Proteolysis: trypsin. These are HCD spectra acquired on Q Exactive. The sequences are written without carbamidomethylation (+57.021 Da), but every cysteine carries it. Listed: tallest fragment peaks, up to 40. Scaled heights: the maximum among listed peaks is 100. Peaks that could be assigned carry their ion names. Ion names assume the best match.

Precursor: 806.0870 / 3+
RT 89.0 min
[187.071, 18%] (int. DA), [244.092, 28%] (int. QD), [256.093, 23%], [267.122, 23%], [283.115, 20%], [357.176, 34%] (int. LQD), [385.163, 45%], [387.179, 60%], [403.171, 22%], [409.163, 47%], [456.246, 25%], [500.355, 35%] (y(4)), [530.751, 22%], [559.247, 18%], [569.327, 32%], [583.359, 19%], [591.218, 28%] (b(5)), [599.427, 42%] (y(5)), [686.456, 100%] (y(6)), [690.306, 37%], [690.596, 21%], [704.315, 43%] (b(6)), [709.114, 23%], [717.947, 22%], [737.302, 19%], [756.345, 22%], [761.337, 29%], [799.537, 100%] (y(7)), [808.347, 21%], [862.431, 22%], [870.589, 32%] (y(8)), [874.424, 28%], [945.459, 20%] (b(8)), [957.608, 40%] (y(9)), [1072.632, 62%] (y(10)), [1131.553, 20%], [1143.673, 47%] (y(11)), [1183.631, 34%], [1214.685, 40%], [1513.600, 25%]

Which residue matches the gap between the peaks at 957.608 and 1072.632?
The gap is 115.024, which matches aspartate (D), residue mass 115.027.

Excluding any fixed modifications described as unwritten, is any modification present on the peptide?
None.

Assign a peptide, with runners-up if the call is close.
* AMMEQILQDAAAADSALSVVLLR: very likely, 90%

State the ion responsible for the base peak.
The peak at m/z 686.456 belongs to y(6), i.e. the last 6 residues (SVVLLR), charge 1+.

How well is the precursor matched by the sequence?
m/z calculated: 806.0907. Resulting error: -4.5 ppm.

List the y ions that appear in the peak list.
y4, y5, y6, y7, y8, y9, y10 and y11.

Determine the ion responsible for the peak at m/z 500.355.
The annotation at m/z 500.355 is y(4), which stands for the last 4 residues (VLLR), charge 1+.